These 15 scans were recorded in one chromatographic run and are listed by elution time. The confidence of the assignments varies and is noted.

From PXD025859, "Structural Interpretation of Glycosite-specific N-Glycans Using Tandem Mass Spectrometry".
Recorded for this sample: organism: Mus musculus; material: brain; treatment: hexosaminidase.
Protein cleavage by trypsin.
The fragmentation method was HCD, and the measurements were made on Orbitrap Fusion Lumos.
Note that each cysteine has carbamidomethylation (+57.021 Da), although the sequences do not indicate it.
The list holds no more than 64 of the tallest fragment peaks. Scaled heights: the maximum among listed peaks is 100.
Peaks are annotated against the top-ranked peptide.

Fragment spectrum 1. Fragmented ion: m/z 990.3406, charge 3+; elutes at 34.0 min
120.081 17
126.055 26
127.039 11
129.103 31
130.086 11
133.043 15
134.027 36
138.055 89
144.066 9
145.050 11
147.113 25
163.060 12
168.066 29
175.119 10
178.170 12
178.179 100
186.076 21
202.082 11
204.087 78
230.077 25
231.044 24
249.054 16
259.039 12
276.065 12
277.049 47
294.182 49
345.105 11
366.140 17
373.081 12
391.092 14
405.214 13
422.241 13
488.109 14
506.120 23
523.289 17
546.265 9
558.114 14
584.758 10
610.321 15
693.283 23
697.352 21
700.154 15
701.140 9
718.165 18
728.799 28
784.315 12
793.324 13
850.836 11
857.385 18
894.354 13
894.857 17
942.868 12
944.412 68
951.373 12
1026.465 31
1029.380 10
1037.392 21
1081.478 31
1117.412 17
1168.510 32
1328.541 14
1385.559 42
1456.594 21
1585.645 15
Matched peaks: 120.081 = immonium F | 129.103 = y1-H2O | 130.086 = y1-NH3 | 133.043 = a1 | 147.113 = y1 | 202.082 = internal-NS | 230.077 = internal-DN | 276.065 = b2 | 294.182 = y2 | 345.105 = internal-N[Deamidated]DN | 373.081 = b3-H2O | 391.092 = b3 | 405.214 = y3-NH3 | 422.241 = y3 | 488.109 = b4-H2O | 506.120 = b4 | 523.289 = y4 | 584.758 = y10++ | 610.321 = y5 | 693.283 = y12++ | 697.352 = y6 | 718.165 = b6-NH3 | 728.799 = y13++ | 784.315 = y14-H2O++ | 793.324 = y14++ | 850.836 = y15++ | 857.385 = y7 | 894.354 = y16++ | 894.857 = y16++ isotope | 942.868 = y17-NH3++ | 944.412 = y8 | 951.373 = y17++ | 1037.392 = y19++ | 1081.478 = y9 | 1117.412 = y20++ | 1168.510 = y10 | 1328.541 = y11 | 1385.559 = y12 | 1456.594 = y13 | 1585.645 = y14
First choice: CDN[Deamidated]DNDCGDNSDEAGCSHSCSSTQFK isolated at M+1
ID confidence: 80%
Other possibilities: CDN[Deamidated]DN[Deamidated]DCGDNSDEAGCSHSCSSTQFK, probability 10%
The extra dalton could be deamidation or an isotope peak.

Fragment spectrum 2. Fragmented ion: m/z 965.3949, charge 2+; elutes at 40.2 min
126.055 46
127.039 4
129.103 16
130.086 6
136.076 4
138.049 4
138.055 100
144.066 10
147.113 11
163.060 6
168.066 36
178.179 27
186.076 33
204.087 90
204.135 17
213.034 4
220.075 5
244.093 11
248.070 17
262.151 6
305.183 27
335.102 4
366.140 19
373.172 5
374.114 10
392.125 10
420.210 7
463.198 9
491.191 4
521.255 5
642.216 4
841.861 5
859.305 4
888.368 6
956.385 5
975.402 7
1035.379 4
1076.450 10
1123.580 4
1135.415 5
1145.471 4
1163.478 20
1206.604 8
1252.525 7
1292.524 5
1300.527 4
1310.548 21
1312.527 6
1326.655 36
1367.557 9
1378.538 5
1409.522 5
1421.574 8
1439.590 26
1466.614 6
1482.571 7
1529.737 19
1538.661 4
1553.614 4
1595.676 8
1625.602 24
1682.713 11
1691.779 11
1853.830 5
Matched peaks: no assignments
First choice: none found

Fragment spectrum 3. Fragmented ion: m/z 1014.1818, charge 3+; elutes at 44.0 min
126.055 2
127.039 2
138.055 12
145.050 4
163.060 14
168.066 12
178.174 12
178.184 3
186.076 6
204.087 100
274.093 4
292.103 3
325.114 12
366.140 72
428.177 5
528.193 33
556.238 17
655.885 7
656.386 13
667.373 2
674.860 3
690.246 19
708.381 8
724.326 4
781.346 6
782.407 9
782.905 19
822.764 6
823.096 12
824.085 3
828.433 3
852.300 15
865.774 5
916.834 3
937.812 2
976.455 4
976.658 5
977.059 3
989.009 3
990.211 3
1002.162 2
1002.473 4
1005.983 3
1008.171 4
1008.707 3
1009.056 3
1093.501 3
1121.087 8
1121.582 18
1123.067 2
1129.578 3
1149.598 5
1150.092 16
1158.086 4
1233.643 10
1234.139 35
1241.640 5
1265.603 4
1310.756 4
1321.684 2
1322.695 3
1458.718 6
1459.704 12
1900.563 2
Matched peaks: 428.177 = b4-NH3 | 556.238 = b5-NH3 | 708.381 = y7 | 724.326 = b7-NH3 | 781.346 = b8-NH3 | 782.905 = y16++ | 989.009 = y19++ | 1008.171 = parent-NH3+++ | 1121.582 = y22++ | 1150.092 = y23++ | 1234.139 = y25++ | 1458.718 = b14-NH3
First choice: QTSQQPAGPPAQQRPPPQ[Deamidated]GGPPQPGPGPQR isolated at M+1
ID confidence: 15%
Other possibilities: QTSQ[Deamidated]QPAGPPAQQ[Deamidated]RPPPQGGPPQPGPGPQR, probability 5%; Q[Deamidated]TSQQPAGPPAQQ[Deamidated]RPPPQGGPPQPGPGPQR, probability 5%; QTSQ[Deamidated]QPAGPPAQQRPPPQ[Deamidated]GGPPQPGPGPQR, probability 5%

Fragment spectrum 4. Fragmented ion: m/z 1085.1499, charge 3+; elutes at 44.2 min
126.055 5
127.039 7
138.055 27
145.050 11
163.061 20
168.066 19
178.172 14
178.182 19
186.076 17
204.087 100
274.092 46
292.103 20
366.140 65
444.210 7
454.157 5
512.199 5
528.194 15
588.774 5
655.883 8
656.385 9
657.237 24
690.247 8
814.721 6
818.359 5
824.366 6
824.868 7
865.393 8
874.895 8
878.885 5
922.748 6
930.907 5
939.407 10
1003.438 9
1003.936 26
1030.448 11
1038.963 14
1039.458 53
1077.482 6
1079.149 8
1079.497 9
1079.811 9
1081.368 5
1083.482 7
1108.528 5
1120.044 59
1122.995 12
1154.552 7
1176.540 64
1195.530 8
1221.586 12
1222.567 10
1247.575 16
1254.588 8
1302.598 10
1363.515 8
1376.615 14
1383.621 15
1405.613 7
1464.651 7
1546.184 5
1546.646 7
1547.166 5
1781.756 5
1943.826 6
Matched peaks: 444.210 = b5 | 588.774 = y11++ | 824.366 = b17++ | 824.868 = b17++ isotope | 865.393 = y8 | 874.895 = b18++ | 930.907 = b19-NH3++ | 939.407 = b19++ | 1003.438 = b20++ | 1003.936 = b20++ isotope | 1030.448 = b21-NH3++ | 1038.963 = b21++ | 1039.458 = b21++ isotope | 1079.149 = parent-NH3+++ | 1079.497 = y10 | 1176.540 = y11 | 1247.575 = b13 | 1376.615 = b14
First choice: ATEAAPQPHEASGEAEATEQAPDVSEQADTSK isolated at M+1
ID confidence: 55%
Other possibilities: ATEAAPQPHEASGEAEATEQ[Deamidated]APDVSEQADTSK, probability 25%
The extra dalton could be deamidation or an isotope peak.

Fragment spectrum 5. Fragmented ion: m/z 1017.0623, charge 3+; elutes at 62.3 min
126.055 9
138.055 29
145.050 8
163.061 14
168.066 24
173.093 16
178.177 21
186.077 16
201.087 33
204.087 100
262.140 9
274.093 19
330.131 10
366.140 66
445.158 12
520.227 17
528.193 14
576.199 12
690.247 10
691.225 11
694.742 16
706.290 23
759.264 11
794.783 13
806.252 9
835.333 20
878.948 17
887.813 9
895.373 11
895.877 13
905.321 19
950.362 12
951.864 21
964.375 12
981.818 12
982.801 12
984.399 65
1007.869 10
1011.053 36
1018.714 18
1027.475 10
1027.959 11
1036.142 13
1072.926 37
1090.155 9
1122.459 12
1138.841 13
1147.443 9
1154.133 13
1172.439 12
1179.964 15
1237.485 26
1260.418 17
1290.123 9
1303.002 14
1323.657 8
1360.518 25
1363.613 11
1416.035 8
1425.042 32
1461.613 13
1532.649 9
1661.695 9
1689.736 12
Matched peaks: 173.093 = a2 | 201.087 = b2 | 262.140 = y2 | 330.131 = b3 | 445.158 = b4 | 520.227 = y4 | 576.199 = b5 | 691.225 = b6 | 694.742 = y11++ | 706.290 = y6 | 759.264 = y12++ | 794.783 = y13++ | 806.252 = b7 | 835.333 = y7 | 887.813 = y15++ | 895.373 = b16++ | 895.877 = b16++ isotope | 905.321 = b8 | 950.362 = y24+++ | 951.864 = y16++ | 964.375 = y8 | 984.399 = parent-H3PO4+++ | 1007.869 = y17-NH3++ | 1011.053 = parent-H2O+++ | 1072.926 = y18++ | 1122.459 = y19++ | 1147.443 = b10 | 1172.439 = b20++ | 1179.964 = y20++ | 1237.485 = y21++ | 1260.418 = y10 | 1303.002 = y22++ | 1360.518 = y23++ | 1416.035 = y24-H2O++ | 1425.042 = y24++ | 1461.613 = b13 | 1532.649 = b14 | 1661.695 = b15
First choice: AEEDMDDVLEKGEAEQS[Phospho]EEEGEEEDK
ID confidence: 98%
Modified residues: phosphorylation on S17 | Molecular formula: C117H182N29O62PS | Precursor mass error: +7.0 ppm | Bonds covered: 18 of 25 | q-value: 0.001

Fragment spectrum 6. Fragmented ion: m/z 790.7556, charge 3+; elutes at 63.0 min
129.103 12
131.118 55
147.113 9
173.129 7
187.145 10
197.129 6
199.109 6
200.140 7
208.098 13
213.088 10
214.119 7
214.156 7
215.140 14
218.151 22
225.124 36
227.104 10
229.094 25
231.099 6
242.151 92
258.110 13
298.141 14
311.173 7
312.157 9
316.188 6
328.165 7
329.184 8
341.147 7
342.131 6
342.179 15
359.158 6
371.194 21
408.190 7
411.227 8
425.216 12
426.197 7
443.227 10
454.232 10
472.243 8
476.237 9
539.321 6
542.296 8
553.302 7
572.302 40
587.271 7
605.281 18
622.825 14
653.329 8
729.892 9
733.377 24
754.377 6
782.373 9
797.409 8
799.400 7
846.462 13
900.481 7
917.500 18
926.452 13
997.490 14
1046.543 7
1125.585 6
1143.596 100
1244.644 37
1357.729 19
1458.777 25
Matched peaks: no assignments
First choice: unidentified

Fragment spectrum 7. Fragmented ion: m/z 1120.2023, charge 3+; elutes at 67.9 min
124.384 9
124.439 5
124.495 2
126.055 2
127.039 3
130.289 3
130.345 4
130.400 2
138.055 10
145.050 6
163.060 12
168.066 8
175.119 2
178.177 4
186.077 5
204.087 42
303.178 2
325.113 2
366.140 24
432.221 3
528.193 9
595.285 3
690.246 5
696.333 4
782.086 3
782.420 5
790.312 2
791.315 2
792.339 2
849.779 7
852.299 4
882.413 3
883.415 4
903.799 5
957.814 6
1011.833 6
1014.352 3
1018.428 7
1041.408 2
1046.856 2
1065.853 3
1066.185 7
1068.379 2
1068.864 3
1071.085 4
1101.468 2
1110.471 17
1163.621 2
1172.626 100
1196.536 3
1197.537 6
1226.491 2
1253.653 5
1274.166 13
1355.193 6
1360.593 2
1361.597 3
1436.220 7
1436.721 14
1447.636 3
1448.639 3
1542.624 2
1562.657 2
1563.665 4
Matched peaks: 782.420 = y6 | 1448.639 = y12 | 1563.665 = y13
First choice: TVAGGLPGAGLFGPKNDLEDYDADSDFEVLM[Oxidation]K isolated at M+1
ID confidence: 40%
Other possibilities: TVAGGLPGAGLFGPKN[Deamidated]DLEDYDADSDFEVLM[Oxidation]K, probability 15%
The extra dalton could be deamidation or an isotope peak.

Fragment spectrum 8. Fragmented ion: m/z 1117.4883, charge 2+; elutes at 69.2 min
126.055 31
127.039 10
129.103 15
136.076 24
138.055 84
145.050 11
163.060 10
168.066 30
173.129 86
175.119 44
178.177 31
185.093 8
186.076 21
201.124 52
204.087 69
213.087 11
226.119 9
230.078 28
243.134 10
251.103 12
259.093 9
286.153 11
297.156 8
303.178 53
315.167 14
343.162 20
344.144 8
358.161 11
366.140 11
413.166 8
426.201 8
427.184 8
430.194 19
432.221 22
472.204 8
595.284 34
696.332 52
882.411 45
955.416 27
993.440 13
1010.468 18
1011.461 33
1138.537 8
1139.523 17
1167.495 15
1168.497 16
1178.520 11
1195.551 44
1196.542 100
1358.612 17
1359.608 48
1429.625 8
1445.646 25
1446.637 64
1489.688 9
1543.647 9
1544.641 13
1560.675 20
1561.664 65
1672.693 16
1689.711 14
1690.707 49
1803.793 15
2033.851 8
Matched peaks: 136.076 = immonium Y | 173.129 = a2 | 175.119 = y1 | 201.124 = b2 | 230.078 = internal-ND | 243.134 = internal-LE | 251.103 = internal-SY | 286.153 = y2-NH3 | 297.156 = b3-H2O | 303.178 = y2 | 315.167 = b3 | 343.162 = internal-NDL | 358.161 = internal-DLE | 413.166 = b4-NH3 | 430.194 = b4 | 432.221 = y3 | 472.204 = internal-NDLE | 595.284 = y4 | 696.332 = y5 | 882.411 = y6 | 993.440 = y7-H2O | 1011.461 = y7 | 1139.523 = y8 | 1178.520 = y9-H2O | 1196.542 = y9 | 1359.608 = y10 | 1446.637 = y11 | 1543.647 = y12-H2O | 1544.641 = y12-NH3 | 1561.664 = y12 | 1672.693 = y13-H2O | 1690.707 = y13 | 1803.793 = y14
First choice: TVNDLEDSYGQQ[Deamidated]WTYEQR isolated at M+1
ID confidence: 90%
Modified residues: deamidation on Q12 | Molecular formula: C96H137N25O37 | Bonds covered: 16 of 17

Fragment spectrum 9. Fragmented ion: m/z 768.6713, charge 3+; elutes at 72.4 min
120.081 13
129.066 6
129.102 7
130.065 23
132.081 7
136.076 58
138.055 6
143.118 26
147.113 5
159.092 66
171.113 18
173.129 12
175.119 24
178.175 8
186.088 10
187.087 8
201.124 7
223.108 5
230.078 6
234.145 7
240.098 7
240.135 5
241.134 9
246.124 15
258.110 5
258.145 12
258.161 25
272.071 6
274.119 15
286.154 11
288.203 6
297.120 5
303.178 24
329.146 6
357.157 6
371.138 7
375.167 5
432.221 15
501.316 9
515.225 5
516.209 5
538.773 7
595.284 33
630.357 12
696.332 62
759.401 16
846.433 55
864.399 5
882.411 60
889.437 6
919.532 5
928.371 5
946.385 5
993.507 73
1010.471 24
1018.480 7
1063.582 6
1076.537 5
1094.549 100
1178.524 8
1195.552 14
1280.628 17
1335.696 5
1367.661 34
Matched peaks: 136.076 = immonium Y | 159.092 = immonium W | 175.119 = y1 | 186.088 = internal-GQ | 240.098 = internal-EQ-H2O | 258.110 = internal-EQ | 258.161 = a2 | 286.154 = b2 | 303.178 = y2 | 432.221 = y3 | 516.209 = b4 | 595.284 = y4 | 696.332 = y5 | 864.399 = y6-H2O | 882.411 = y6 | 928.371 = b8-H2O | 946.385 = b8 | 1010.471 = y7 | 1178.524 = y9-NH3 | 1195.552 = y9
First choice: WVN[Deamidated]DVEDSYGQQWTYEQR
ID confidence: 85%
Other possibilities: WVNDVEDSYGQQWTYEQR isolated at M+1, probability 5%
The extra dalton could be deamidation or an isotope peak.
Modified residues: deamidation on N3 | Molecular formula: C102H138N26O36 | Precursor mass error: +6.7 ppm | Bonds covered: 11 of 17 | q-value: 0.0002

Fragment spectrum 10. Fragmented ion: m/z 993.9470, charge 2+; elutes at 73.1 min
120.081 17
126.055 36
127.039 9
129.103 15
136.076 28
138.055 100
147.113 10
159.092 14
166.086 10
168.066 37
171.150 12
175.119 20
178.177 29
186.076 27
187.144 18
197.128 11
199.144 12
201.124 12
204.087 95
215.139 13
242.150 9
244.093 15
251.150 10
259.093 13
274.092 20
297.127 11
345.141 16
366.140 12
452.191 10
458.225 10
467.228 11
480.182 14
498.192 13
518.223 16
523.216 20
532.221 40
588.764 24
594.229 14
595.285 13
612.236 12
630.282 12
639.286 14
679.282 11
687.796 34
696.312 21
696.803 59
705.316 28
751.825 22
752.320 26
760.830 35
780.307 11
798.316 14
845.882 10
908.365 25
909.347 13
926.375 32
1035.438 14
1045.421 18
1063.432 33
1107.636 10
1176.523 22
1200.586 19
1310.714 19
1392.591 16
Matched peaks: 120.081 = immonium F | 159.092 = immonium W | 166.086 = y1 | 187.144 = internal-IT-CO | 197.128 = internal-IT-H2O | 215.139 = internal-IT | 242.150 = internal-QI | 244.093 = internal-DQ | 251.150 = internal-HI | 297.127 = y2 | 345.141 = internal-TDQ | 458.225 = internal-ITDQ | 467.228 = y4 | 480.182 = b5-H2O | 498.192 = b5 | 523.216 = b9-H2O++ | 532.221 = b9++ | 588.764 = b10++ | 594.229 = b6-H2O | 595.285 = y5 | 612.236 = b6 | 630.282 = b11-H2O++ | 639.286 = b11++ | 687.796 = b12-H2O++ | 696.803 = b12++ | 751.825 = b13-H2O++ | 752.320 = b13-NH3++ | 760.830 = b13++ | 780.307 = b7-H2O | 798.316 = b7 | 845.882 = b15++ | 908.365 = b8-H2O | 909.347 = b8-NH3 | 926.375 = b8 | 1035.438 = a9 | 1045.421 = b9-H2O | 1063.432 = b9 | 1176.523 = b10 | 1392.591 = b12
First choice: EGSSHNWQHITDQIGMF
ID confidence: 99%
Modified residues: none | Molecular formula: C86H123N25O28S | Precursor mass error: +5.3 ppm | Bonds covered: 11 of 16 | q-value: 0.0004

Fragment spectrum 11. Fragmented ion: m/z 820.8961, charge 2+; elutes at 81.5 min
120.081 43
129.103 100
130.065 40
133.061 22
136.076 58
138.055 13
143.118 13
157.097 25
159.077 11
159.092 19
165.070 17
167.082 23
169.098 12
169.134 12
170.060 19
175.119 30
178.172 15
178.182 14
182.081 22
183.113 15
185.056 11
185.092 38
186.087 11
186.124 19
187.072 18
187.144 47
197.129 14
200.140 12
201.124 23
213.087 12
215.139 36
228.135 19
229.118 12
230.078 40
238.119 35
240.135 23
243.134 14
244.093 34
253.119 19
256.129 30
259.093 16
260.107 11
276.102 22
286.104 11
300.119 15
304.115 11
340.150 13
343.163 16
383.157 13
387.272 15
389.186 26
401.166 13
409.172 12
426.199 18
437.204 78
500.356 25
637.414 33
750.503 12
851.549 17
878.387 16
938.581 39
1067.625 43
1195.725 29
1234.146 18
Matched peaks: 120.081 = immonium F | 136.076 = immonium Y | 182.081 = y1 | 186.087 = b2 | 253.119 = y2 | 340.150 = y3 | 437.204 = y4 | 878.387 = b8
First choice: NASTFEEVVQVPSAY
ID confidence: 75%

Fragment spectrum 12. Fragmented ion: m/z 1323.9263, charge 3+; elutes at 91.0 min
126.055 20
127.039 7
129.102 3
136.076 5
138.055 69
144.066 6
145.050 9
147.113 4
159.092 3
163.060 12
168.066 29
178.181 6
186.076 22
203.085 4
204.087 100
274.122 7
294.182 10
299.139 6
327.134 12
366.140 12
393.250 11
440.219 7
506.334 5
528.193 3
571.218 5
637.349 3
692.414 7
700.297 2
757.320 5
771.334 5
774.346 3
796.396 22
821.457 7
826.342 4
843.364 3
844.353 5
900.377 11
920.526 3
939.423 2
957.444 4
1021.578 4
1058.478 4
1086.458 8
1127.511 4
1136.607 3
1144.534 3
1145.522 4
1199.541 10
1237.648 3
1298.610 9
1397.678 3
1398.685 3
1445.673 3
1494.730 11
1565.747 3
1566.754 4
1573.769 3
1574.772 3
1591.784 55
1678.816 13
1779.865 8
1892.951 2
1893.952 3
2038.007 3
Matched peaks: 203.085 = b2 | 274.122 = b3 | 637.349 = y5 | 1565.747 = y14 | 1566.754 = y14 isotope
First choice: MAAISESN[Deamidated]INLCGSHCGVSIGEDGPSQMALEDLAMFR isolated at M+1
ID confidence: 25%
Other possibilities: MAAISESN[Deamidated]IN[Deamidated]LCGSHCGVSIGEDGPSQMALEDLAMFR, probability 10%

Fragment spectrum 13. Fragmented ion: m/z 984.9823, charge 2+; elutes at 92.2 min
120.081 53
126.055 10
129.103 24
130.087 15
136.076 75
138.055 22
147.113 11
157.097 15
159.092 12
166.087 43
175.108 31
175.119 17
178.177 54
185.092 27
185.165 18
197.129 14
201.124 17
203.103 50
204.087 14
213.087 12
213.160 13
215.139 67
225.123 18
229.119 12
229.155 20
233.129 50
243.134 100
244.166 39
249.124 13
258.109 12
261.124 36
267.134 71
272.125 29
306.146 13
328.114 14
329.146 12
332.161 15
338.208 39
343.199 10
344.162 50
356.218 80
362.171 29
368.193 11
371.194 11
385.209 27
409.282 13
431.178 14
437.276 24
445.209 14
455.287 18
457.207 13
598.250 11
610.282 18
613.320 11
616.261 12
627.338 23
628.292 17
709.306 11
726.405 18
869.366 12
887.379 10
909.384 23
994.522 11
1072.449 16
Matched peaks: 120.081 = immonium F | 129.103 = internal-VG-CO | 136.076 = immonium Y | 157.097 = internal-VG | 166.087 = y1 | 175.108 = internal-TT-CO | 185.092 = internal-DP-CO | 185.165 = internal-LV-CO | 201.124 = internal-TV | 203.103 = internal-TT | 213.087 = internal-DP | 213.160 = internal-LV | 215.139 = a2 | 225.123 = b2-H2O | 233.129 = internal-PY-CO | 243.134 = b2 | 249.124 = y2-H2O | 261.124 = internal-PY | 267.134 = y2 | 272.125 = internal-VGD | 328.114 = internal-DDP | 329.146 = internal-GDVG | 338.208 = b3-H2O | 344.162 = internal-PYT-H2O | 356.218 = b3 | 362.171 = internal-PYT | 371.194 = internal-VGDV | 385.209 = internal-LVGD | 431.178 = internal-TVDD | 437.276 = b4-H2O | 455.287 = b4 | 627.338 = b6 | 726.405 = b7 | 994.522 = b10-H2O
First choice: EILVGDVGQTVDDPYTTF
ID confidence: 90%
Modified residues: none | Molecular formula: C88H133N19O32 | Precursor mass error: +6.9 ppm | Bonds covered: 7 of 17 | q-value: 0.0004

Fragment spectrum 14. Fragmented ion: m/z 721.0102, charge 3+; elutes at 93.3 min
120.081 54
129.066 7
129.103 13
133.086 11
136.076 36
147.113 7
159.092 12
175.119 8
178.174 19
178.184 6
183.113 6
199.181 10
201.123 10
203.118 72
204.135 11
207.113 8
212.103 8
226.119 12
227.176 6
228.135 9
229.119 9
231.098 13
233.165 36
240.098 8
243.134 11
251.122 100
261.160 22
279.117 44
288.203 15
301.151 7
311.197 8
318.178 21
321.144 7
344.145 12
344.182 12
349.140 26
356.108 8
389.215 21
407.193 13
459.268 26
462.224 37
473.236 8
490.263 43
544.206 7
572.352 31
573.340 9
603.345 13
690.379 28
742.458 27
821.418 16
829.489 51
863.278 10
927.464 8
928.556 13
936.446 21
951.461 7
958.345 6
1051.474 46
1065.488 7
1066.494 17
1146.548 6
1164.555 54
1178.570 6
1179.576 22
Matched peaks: 175.119 = y1 | 288.203 = y2 | 356.108 = b3-H2O | 459.268 = y4 | 572.352 = y5 | 742.458 = y7 | 829.489 = y8 | 863.278 = b7 | 928.556 = y9 | 958.345 = b8-H2O
First choice: EN[Deamidated]EMDENLEQVSGIIGNLR
ID confidence: 60%
Other possibilities: ENEMDEN[Deamidated]LEQVSGIIGNLR, probability 25%
The peaks do not settle the modification site.

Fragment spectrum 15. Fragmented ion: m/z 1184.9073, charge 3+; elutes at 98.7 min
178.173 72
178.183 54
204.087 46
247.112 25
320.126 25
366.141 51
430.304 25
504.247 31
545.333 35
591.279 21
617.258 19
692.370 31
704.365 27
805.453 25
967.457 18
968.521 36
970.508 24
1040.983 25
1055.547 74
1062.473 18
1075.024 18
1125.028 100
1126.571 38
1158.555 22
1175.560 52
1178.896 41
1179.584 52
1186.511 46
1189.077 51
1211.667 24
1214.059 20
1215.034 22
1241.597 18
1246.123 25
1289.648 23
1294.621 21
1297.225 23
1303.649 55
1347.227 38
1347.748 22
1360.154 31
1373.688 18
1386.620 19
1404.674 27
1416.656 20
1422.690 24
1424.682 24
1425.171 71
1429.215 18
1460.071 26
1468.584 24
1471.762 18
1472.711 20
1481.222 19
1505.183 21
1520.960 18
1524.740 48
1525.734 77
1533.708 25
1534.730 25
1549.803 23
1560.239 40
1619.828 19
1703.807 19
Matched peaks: 320.126 = b3 | 430.304 = y4 | 504.247 = b5 | 545.333 = y5 | 591.279 = b6 | 692.370 = y6 | 704.365 = b7 | 805.453 = y7 | 967.457 = y17++ | 968.521 = y8 | 1040.983 = y18++ | 1055.547 = y9 | 1062.473 = b10 | 1125.028 = y20++ | 1175.560 = b11 | 1178.896 = parent-NH3+++ | 1189.077 = y21++ | 1289.648 = y11 | 1294.621 = y23-NH3++ | 1303.649 = b12 | 1360.154 = y24++ | 1404.674 = y12 | 1424.682 = y25++ | 1471.762 = b14 | 1472.711 = y26-NH3++ | 1481.222 = y26++ | 1524.740 = y27++ | 1533.708 = y13 | 1560.239 = y28++
First choice: GDFLASLENDIKPAFGTNQEDYASYIM[Oxidation]N[Deamidated]GIIK isolated at M+1
ID confidence: 90%
Modified residues: oxidation on M27 and deamidation on N28 | Molecular formula: C158H239N37O54S | Bonds covered: 20 of 31